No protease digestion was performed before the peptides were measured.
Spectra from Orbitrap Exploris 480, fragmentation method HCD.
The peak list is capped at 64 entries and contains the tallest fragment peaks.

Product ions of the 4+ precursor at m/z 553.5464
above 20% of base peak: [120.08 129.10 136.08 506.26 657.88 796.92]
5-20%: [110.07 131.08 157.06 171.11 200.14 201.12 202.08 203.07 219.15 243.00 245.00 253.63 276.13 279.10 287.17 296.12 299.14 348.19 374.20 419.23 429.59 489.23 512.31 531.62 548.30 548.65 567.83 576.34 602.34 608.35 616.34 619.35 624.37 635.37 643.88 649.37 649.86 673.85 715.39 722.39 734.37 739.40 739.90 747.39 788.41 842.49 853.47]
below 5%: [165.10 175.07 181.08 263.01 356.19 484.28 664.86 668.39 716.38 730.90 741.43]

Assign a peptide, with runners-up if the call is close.
1. VFHRKKNLQYYDISAKSN	0.99

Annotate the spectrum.
- 796.92: b12++
- 506.26: y5
- 136.08: imm Y
- 657.88: b10++
- 120.08: imm F
- 419.23: y4
- 348.19: y3
- 110.07: imm H
- 576.34: b9++
- 734.37: y7
- 200.14: internal AK
- 219.15: a2
- 788.41: b12-NH3++
- 201.12: internal IS
- 287.17: internal SAK
- 374.20: internal SAKS
- 649.37: b10-NH3++
- 202.08: y2-H2O
- 739.40: b11++
- 853.47: b13++
- 203.07: y2-NH3
- 531.62: b12+++
- 253.63: y5++
- 489.23: y5-NH3
- 567.83: b9-NH3++
- 279.10: internal YD
- 730.90: b11-NH3++
- 356.19: internal NLQ
- 668.39: b5

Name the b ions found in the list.
b5, b9, b10, b11, b12 and b13.